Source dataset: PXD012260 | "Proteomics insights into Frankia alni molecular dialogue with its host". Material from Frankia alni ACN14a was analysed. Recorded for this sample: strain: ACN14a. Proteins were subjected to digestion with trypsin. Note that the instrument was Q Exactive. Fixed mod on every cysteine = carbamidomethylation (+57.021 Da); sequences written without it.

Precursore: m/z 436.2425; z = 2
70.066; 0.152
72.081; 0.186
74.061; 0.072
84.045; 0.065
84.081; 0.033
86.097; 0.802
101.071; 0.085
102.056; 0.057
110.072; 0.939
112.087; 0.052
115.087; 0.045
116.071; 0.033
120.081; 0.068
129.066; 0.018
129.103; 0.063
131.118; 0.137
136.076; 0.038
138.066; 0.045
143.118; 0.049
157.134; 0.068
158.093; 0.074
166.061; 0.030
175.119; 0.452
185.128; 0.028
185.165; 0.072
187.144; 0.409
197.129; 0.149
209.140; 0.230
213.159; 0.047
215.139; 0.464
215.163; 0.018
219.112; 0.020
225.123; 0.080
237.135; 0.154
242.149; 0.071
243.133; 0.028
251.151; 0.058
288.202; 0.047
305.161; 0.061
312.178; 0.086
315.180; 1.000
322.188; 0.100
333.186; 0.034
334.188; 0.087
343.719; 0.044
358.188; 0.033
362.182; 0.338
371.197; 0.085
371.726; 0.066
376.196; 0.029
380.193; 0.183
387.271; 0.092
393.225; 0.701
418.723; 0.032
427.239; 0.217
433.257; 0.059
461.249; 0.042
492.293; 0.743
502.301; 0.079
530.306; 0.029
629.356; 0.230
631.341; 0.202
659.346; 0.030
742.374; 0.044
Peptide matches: {"ELHVAFR": "almost certain"}
Modifications: none; Molecular formula: C40H62N12O10; Theoretical neutral mass: 870.4712 Da; Mass error: -0.8 ppm; Intensity explained: 74%; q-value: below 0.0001; Taxon: Frankia alni; Order not shown by the fragments: none
Fragment matches:
175.119,y1
322.188,y2
393.225,y3
492.293,y4
629.356,y5
315.180,y5(2+)
371.726,y6(2+)
243.133,b2
380.193,b3
158.093,y1-NH3
305.161,y2-NH3
376.196,y3-NH3
225.123,b2-H2O
362.182,b3-H2O
461.249,b4-H2O
102.056,a1
215.139,a2
427.239,parent-H2O(2+)
209.140,internal HV-CO
219.112,internal AF
237.135,internal HV
251.151,internal LH
72.081,immonium V
84.045,immonium E-H2O
86.097,immonium L/I
110.072,immonium H
112.087,immonium R-NH3
120.081,immonium F